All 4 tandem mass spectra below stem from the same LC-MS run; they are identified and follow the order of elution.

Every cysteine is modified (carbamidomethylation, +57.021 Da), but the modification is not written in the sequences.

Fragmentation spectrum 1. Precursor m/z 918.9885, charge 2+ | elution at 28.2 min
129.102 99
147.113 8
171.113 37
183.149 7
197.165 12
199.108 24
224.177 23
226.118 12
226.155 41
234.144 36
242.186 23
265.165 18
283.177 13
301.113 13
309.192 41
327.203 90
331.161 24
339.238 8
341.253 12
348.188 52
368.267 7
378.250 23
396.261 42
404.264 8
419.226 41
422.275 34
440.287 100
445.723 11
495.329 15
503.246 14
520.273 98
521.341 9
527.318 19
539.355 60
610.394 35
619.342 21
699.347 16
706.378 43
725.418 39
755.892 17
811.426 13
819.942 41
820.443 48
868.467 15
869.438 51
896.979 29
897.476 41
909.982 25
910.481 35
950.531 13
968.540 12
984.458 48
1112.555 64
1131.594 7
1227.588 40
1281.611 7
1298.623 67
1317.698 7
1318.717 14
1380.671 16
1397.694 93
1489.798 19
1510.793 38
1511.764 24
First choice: TPKIVADKDYSVTANSK, probability 0.99
Identified fragments: 129.102 [y1-H2O] | 147.113 [y1] | 171.113 [a2] | 199.108 [b2] | 226.155 [int(PK)] | 234.144 [y2] | 242.186 [int(KI)] | 309.192 [b3-H2O] | 327.203 [b3] | 331.161 [y3-NH3] | 339.238 [int(PKI)] | 341.253 [int(KIV)] | 348.188 [y3] | 419.226 [y4] | 422.275 [b4-H2O] | 440.287 [b4] | 503.246 [y5-NH3] | 520.273 [y5] | 521.341 [b5-H2O] | 539.355 [b5] | 610.394 [b6] | 619.342 [y6] | 699.347 [y13++] | 706.378 [y7] | 725.418 [b7] | 755.892 [y14++] | 811.426 [y15-NH3++] | 819.942 [y15++] | 820.443 [y15++ 13C] | 868.467 [y16++] | 869.438 [y8] | 909.982 [prec-H2O++] | 910.481 [prec-NH3++] | 950.531 [b9-H2O] | 968.540 [b9] | 984.458 [y9] | 1112.555 [y10] | 1131.594 [b10] | 1227.588 [y11] | 1281.611 [y12-NH3] | 1298.623 [y12] | 1317.698 [b12] | 1380.671 [y13-NH3] | 1397.694 [y13] | 1489.798 [b14]

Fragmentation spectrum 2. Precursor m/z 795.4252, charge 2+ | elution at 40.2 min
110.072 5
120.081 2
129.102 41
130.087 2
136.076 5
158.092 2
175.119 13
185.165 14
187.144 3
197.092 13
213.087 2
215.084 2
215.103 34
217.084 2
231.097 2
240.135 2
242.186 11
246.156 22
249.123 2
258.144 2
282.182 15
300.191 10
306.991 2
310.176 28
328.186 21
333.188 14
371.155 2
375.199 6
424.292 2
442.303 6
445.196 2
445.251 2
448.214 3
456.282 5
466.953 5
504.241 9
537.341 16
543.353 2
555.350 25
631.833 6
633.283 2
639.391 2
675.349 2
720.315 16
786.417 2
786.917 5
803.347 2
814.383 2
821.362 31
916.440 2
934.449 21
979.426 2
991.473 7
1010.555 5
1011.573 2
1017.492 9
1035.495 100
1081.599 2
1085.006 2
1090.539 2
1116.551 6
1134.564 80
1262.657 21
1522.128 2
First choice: DLVKVTLTSEEEAR, probability 0.95
Identified fragments: 158.092 [y1-NH3] | 175.119 [y1] | 217.084 [int(SE)] | 246.156 [y2] | 300.191 [a3] | 310.176 [b3-H2O] | 328.186 [b3] | 375.199 [y3] | 442.303 [int(KVTL)] | 456.282 [b4] | 504.241 [y4] | 537.341 [b5-H2O] | 555.350 [b5] | 631.833 [y11++] | 633.283 [y5] | 720.315 [y6] | 786.417 [prec-H2O++] | 786.917 [prec-NH3++] | 803.347 [y7-H2O] | 821.362 [y7] | 916.440 [y8-H2O] | 934.449 [y8] | 1017.492 [y9-H2O] | 1035.495 [y9] | 1116.551 [y10-H2O] | 1134.564 [y10] | 1262.657 [y11]

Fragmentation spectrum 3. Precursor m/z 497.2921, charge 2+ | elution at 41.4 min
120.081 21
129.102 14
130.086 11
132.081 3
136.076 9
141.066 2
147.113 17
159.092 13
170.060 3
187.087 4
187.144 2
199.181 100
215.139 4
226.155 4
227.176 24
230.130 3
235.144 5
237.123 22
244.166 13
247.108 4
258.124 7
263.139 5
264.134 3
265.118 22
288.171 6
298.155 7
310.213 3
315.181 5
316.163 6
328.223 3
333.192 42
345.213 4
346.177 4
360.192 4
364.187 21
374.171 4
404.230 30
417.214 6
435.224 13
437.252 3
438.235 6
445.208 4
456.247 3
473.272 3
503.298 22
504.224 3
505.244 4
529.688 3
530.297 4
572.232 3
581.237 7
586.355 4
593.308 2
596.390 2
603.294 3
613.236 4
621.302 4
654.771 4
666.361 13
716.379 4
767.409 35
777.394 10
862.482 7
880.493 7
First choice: ILTYVAWK, probability 0.99
Identified fragments: 129.102 [y1-H2O] | 130.086 [y1-NH3] | 136.076 [Y immonium] | 147.113 [y1] | 159.092 [W immonium] | 187.144 [int(LT-CO)] | 199.181 [a2] | 215.139 [int(LT)] | 227.176 [b2] | 230.130 [int(AW-CO)] | 235.144 [int(YV-CO)] | 237.123 [int(TY-CO)] | 247.108 [int(TY-H2O)] | 258.124 [int(AW)] | 263.139 [int(YV)] | 265.118 [int(TY)] | 310.213 [b3-H2O] | 315.181 [y2-H2O] | 316.163 [y2-NH3] | 328.223 [b3] | 333.192 [y2] | 346.177 [int(TYV-H2O)] | 364.187 [int(TYV)] | 404.230 [y3] | 435.224 [int(TYVA)] | 473.272 [b4-H2O] | 503.298 [y4] | 666.361 [y5] | 767.409 [y6] | 862.482 [y7-H2O] | 880.493 [y7]

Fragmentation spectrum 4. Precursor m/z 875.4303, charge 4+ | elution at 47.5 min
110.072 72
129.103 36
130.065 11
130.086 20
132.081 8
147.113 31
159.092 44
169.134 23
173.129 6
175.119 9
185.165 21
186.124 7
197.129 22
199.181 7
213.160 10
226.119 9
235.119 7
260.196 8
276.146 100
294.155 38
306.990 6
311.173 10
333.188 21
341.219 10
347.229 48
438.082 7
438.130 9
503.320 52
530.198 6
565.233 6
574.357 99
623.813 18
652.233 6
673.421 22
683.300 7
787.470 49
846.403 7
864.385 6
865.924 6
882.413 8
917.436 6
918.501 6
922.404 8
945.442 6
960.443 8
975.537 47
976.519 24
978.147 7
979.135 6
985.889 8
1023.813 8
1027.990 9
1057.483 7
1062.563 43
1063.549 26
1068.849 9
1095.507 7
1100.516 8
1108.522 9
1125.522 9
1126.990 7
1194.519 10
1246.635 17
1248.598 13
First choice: VHPLSCHGWVLGEHGDSSVPVWSGMNVAGVSLK, probability 0.90
Identified fragments: 110.072 [H immonium] | 129.103 [y1-H2O] | 130.086 [y1-NH3] | 147.113 [y1] | 159.092 [W immonium] | 169.134 [int(VP-CO)] | 185.165 [int(VL-CO)] | 197.129 [int(VP)] | 213.160 [int(VL)] | 235.119 [int(HP)] | 260.196 [y2] | 347.229 [y3] | 503.320 [y5] | 574.357 [y6] | 673.421 [y7] | 787.470 [y8] | 882.413 [b16-H2O++] | 918.501 [y9] | 975.537 [y10] | 1027.990 [b19++] | 1062.563 [y11]

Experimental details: The sample was taken from Homo sapiens. The fragmentation method was HCD.